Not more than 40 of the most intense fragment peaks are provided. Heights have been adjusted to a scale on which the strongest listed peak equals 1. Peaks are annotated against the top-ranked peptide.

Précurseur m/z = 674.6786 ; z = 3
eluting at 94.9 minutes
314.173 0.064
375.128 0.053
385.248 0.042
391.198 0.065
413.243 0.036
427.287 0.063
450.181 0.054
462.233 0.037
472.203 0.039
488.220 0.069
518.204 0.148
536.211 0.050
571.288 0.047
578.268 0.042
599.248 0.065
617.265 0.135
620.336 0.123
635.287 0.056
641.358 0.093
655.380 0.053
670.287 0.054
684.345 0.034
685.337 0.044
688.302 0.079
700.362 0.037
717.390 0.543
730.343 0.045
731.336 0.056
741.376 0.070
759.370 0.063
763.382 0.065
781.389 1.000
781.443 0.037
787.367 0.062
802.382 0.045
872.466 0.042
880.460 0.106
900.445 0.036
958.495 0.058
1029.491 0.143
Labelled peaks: 781.389 y7 | 717.390 y7-CH4SO | 1029.491 b9 | 880.460 y8 | 688.302 b6 | 488.220 internal-LVC(+57.02)D | 763.382 y7-H2O | 391.198 y7++ | 314.173 b3 | 759.370 a7 | 787.367 b7 | 635.287 internal-PGFM(+15.99)SV | 670.287 b6-H2O | 385.248 a4 | 462.233 y4-H2O | 413.243 b4 | 900.445 b8 | 684.345 y6
Best hit: AELVC(+57.02)DVIELVPGFM(+15.99)SVK
Estimated probability: 99%
Chemical formula: C90H148N20O28S2 | Mass error: -3.6 ppm | Intensity explained: 65% | Backbone bonds with an ion: 9 of 17 | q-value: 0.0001 | From protein: Ig-like domain-containing protein (A0A8C7NK04) | Residues: 359-376 | Measured neutral mass: 2021.014 Da | Order not fixed by the main ion series: A1-L3, C5-D6, G13-K18

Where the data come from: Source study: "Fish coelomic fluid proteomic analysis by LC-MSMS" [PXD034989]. Digestion enzyme: trypsin. MS used: timsTOF Pro.